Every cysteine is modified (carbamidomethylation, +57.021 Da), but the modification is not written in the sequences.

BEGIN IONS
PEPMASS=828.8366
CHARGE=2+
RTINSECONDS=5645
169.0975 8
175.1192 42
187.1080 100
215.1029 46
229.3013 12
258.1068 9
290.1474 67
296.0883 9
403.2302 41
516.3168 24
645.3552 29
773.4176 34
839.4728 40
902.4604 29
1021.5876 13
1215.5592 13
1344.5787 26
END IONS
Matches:
* DVES(+79.97)DEEQELIDR | 0.99
Calculated mass: 1655.6564 Da | Matched intensity: 80% | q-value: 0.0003 | Protein's organism: Caenorhabditis elegans | Observed mass: 1655.659 Da | Order not shown by the fragments: D1-V2, E3-E6
Annotation: 175.1192: y1 | 187.1080: a2 | 215.1029: b2 | 258.1068: internal EQ | 290.1474: y2 | 403.2302: y3 | 516.3168: y4 | 645.3552: y5 | 773.4176: y6 | 902.4604: y7 | 1215.5592: y10-H3PO4

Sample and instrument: Biological source: Caenorhabditis elegans. Conditions of this sample: material: whole animals, neuronal proteins labelled by TurboID; genotype: pan-neuronal pkc-1(A160E) gain of function; pan-neuronal TurboID; time: young adult; extract: streptavidin-enriched proteins, phosphopeptides. Digestion of the proteins employed trypsin. MS2 spectra: HCD, acquired on Q Exactive HF.